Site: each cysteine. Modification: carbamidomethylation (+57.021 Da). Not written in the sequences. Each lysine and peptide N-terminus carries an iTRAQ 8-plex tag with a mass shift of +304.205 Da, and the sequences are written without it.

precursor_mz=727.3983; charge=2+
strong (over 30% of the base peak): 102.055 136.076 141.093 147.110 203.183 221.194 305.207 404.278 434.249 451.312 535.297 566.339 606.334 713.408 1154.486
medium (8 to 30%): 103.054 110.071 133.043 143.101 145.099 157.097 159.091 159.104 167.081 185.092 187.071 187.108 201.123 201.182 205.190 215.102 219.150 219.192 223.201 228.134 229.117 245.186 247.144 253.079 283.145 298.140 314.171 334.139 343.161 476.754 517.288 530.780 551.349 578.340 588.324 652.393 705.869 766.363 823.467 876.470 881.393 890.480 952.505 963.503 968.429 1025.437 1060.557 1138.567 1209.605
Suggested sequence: VFTGNEEGALL
How sure: fairly high
Formula: C58[13C]7H104N15[15N]O21
Monoisotopic mass: 1452.7767 Da
Mass error: +3.7 ppm
Matched intensity: 12%
Bond coverage: 7 of 10
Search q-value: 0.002
Source protein: Phosphoglucomutase-2 (C7M84_010926, A0A3R7QKZ5)
Protein's organism: Penaeus vannamei
Precursor neutral mass: 1452.782 Da
Cleavage: one end was not made by the enzyme
Order not shown by the fragments: G4-N5, E7-G8
Fragment matches: 245.186 (y2), 404.278 (b1), 551.349 (b2), 652.393 (b3), 823.467 (b5), 952.505 (b6), 1138.567 (b8), 1209.605 (b9), 102.055 (Imm-E)

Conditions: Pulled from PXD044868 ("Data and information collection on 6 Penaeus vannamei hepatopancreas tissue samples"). The sample was obtained from Penaeus vannamei. Sample conditions: material: hepatopancreas; treatment: white spot syndrome virus infection; time: 12 h post infection. The digesting enzyme was trypsin. The measurements were made on Q Exactive HF.